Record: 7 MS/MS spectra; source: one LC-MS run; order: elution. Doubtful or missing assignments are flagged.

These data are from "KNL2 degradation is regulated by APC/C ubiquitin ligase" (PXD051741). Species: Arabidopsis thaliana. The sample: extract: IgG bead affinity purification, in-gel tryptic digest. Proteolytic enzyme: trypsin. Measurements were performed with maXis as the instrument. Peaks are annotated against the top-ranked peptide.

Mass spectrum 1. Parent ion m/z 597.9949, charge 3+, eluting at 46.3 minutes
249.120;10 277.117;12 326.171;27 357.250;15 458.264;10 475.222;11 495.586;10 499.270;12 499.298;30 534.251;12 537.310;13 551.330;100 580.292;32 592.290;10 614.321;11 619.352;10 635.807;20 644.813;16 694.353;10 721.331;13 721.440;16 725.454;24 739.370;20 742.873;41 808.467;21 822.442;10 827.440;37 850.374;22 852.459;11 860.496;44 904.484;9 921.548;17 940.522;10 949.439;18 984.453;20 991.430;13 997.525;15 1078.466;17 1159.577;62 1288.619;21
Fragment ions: y4 (499.298) | y5 (614.321) | b7 (739.370) | b8 (852.459) | y8 (940.522)
Proposed peptides:
1) LPSQQNAIVNLDPNIR	very likely, 90%
Calculated monoisotopic mass: 1790.9639 Da | Intensity explained: 10%

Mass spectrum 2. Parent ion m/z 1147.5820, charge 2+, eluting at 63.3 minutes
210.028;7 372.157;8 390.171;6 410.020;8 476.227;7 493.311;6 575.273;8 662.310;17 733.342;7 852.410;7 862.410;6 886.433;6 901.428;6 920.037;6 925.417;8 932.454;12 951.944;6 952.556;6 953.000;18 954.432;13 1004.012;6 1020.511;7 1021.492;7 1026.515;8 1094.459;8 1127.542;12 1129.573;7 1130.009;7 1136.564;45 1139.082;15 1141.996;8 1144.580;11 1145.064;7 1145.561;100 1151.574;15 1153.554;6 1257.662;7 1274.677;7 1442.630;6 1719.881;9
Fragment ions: b3-H2O (372.157) | b3 (390.171) | y5 (575.273) | y6 (662.310) | y7 (733.342) | y18++ (953.000) | y10 (1020.511) | y19++ (1026.515) | precursor-NH3++ (1139.082) | b11 (1274.677) | b16 (1719.881)
Proposed peptides:
1) EIM(+15.99)PILM(+15.99)STLISSLASPSSER	very likely, 90%
Calculated monoisotopic mass: 2293.1545 Da | Intensity explained: 24%

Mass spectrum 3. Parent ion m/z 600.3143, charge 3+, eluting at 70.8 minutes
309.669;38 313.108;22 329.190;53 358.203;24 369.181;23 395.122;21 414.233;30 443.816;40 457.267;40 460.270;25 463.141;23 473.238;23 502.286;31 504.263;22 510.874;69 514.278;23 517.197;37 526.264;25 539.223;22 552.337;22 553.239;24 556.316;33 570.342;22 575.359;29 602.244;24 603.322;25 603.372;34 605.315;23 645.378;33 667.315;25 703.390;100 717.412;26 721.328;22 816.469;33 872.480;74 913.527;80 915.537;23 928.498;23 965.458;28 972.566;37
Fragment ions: y3 (329.190) | y8++ (457.267) | y5 (556.316) | y6 (703.390) | y7 (816.469) | y8 (913.527) | b9-H2O (965.458)
Proposed peptides:
1) FSNFFGSVPIFNIPGR	very likely, 90%
Calculated monoisotopic mass: 1797.9202 Da | Intensity explained: 28%

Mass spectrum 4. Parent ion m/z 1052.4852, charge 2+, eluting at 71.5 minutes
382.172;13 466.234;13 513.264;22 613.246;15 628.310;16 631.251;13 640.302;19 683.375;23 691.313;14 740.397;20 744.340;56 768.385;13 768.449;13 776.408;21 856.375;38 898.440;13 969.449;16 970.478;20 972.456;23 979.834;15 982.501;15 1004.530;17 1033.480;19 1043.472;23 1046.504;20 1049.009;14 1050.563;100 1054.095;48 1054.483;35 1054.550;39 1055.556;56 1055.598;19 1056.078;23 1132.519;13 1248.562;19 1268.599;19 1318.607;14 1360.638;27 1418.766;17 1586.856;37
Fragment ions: y4 (466.234) | b6-H2O (613.246) | b6 (631.251) | y6 (640.302) | b7 (744.340) | y8 (856.375) | y9 (969.449) | b9 (972.456) | precursor-H2O++ (1043.472) | y10 (1132.519) | y12 (1360.638)
Proposed peptides:
1) DIADSELLDYISESSTMSK	very likely, 90%
Calculated monoisotopic mass: 2102.9565 Da | Intensity explained: 26%

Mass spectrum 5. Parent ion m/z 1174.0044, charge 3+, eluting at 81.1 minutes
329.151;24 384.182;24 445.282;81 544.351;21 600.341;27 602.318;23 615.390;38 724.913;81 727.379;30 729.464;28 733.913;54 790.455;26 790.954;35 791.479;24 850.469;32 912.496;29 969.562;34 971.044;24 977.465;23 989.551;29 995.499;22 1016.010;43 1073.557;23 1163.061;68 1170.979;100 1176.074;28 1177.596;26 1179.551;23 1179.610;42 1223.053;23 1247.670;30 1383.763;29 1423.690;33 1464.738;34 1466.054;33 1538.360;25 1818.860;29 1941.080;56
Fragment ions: y4 (445.282) | y5 (544.351) | y6 (615.390) | b14-H2O++ (724.913) | b14++ (733.913) | b15++ (790.455) | b15++ M+1 (790.954) | y18++ (971.044) | b29++ (1538.360) | y18 (1941.080)
Proposed peptides:
1) RGQVLLATVNEATIIPFISGQLNNLELAVNLAK	toss-up, 60%

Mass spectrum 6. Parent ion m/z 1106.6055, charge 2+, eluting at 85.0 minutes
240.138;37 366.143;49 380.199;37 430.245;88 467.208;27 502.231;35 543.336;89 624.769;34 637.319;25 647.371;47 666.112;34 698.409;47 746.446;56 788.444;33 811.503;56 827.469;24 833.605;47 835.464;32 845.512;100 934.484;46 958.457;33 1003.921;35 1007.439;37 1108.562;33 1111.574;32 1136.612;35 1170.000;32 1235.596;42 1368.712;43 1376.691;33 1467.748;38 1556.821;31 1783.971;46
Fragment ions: y3 (430.245) | y4 (543.336) | b7 (746.446) | b8 (845.512) | b15 (1556.821)
Proposed peptides:
1) LVYVSALVFGDASSFLLPWK	very likely, 90%
Calculated monoisotopic mass: 2211.1980 Da | Intensity explained: 26%

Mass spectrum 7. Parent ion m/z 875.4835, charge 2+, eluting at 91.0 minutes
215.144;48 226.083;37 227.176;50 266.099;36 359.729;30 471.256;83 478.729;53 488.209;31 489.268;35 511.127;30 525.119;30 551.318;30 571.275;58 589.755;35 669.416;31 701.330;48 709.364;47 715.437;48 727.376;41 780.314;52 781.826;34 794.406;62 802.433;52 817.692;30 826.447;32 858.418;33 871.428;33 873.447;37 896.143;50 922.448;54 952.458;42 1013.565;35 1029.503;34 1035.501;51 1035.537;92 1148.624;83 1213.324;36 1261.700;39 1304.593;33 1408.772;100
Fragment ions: b4-H2O (471.256) | b4 (489.268) | b6 (715.437) | y7 (922.448) | y8 (1035.537) | y9 (1148.624) | y10 (1261.700) | y11 (1408.772)
Proposed peptides:
1) ELVFLILQFLEEEK	very likely, 90%
Calculated monoisotopic mass: 1748.9600 Da | Intensity explained: 29%